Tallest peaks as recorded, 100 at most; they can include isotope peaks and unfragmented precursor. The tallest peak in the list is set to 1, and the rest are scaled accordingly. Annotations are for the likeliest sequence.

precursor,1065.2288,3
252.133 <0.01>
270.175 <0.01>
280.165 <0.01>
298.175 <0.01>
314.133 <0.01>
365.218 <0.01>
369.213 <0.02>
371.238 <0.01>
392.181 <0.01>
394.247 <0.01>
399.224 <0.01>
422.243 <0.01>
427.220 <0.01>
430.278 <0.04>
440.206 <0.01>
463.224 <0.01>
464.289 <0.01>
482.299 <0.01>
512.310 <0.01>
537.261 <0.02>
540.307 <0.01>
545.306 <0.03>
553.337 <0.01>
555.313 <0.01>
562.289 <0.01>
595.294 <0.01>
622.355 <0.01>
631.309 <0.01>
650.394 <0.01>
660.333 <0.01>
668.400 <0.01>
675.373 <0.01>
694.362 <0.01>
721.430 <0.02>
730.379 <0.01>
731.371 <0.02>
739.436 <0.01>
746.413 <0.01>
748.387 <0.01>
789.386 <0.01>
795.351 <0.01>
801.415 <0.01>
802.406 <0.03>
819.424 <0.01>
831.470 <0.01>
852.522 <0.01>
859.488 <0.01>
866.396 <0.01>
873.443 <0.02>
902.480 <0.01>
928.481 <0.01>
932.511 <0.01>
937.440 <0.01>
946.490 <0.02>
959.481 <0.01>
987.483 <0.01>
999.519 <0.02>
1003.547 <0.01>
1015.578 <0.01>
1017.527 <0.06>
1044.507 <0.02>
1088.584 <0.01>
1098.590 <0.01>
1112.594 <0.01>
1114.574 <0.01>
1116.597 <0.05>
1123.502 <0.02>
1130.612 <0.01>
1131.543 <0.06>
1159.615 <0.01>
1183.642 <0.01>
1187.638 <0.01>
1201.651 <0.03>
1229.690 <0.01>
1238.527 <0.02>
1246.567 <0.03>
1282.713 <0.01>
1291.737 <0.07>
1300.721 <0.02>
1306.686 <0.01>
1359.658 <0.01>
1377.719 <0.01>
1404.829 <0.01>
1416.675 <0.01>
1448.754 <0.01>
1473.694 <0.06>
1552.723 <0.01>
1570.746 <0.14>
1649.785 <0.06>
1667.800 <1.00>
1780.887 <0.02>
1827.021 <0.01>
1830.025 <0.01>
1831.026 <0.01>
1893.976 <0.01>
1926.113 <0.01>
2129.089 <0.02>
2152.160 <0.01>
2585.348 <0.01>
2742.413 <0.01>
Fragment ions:
430.28 y4
545.31 y5
660.33 y6
731.37 y7
802.41 y8
873.44 y9
987.48 y10
1044.51 y11
1131.54 y12
1246.57 y13
1359.66 y14
1416.68 y15
1473.69 y16
1570.75 y17
1667.80 y18
1780.89 y19
1893.98 y20
482.30 b5
553.34 b6
739.44 b8
852.52 b9
1015.58 b10
1130.61 b11
1201.65 b12
1300.72 b13
1649.79 y18-18
365.22 b4-18
464.29 b5-18
622.36 b7-18
721.43 b8-18
1112.59 b11-18
1183.64 b12-18
1282.71 b13-18
252.13 int. PPG
280.17 int. PTV-18
298.18 int. PTV
369.21 int. PTVA
392.18 int. LYD
399.22 int. DAVL
422.24 int. PPGGL
555.31 int. PTVASV
Rank 1: ALPTVASVLYDAVLLPPGGLDSGNAAADDAALR (99%)
PTMs: none | Formula: C141H229N37O47 | Cleavages seen: 24 of 32 | Precursor neutral mass: 3192.665 Da

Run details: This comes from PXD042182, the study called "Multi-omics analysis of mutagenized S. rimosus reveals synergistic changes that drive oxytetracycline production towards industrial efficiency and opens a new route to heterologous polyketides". The sample originates from Streptomyces rimosus subsp. rimosus. The sample: material: cells. The digesting enzyme was trypsin. The instrument used was Q Exactive HF. Note that fragments of known charge are reported as if singly charged.